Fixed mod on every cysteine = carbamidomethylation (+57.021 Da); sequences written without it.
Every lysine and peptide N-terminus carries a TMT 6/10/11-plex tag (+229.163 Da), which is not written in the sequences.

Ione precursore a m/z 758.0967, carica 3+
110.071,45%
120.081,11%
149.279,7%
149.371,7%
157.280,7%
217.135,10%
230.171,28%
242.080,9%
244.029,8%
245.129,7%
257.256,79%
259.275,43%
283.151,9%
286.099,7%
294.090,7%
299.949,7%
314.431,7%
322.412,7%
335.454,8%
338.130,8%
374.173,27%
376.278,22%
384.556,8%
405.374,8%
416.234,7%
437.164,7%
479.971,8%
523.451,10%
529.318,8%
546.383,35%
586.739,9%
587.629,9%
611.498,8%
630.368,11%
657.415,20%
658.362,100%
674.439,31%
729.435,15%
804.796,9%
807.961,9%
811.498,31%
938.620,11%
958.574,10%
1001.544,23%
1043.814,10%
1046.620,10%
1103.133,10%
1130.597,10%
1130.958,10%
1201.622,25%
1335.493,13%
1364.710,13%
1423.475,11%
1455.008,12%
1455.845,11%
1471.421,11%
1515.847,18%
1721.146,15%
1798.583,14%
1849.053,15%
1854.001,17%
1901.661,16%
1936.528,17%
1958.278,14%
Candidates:
* GELEVPFEALFHQGLK 99%
Molecular formula: C101[13C]8H168N22[15N]2O28
Error: +0.6 ppm
Explained intensity: 46%
Bond coverage: 12 of 15
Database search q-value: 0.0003
Organism: Mytilus galloprovincialis
Labelled peaks:
| m/z | ion |
|---|---|
| 376.278 | y1 |
| 546.383 | y3 |
| 674.439 | y4 |
| 811.498 | y5 |
| 958.574 | y6 |
| 1515.847 | y11 |
| 807.961 | y12++ |
| 416.234 | b2 |
| 529.318 | b3 |
| 658.362 | b4 |
| 1001.544 | b7 |
| 1130.597 | b8 |
| 1201.622 | b9 |
| 657.415 | y4-NH3 |
| 630.368 | a4 |
| 374.173 | internal PFE |
| 110.071 | Imm-H |
| 120.081 | Imm-F |
| 230.171 | tag ion |

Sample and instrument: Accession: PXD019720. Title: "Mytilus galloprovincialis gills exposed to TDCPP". The specimen is from Mytilus galloprovincialis. Sample details: run type: fraction series; material: gills; mixed conditions: control, solvent control (acetone) and TDCPP 10 µg/L at 7 and 28 days; extract: high pH reversed-phase peptide fraction; fraction: fraction 5. Enzymatic digestion was performed using trypsin. The instrument was LTQ Orbitrap Elite.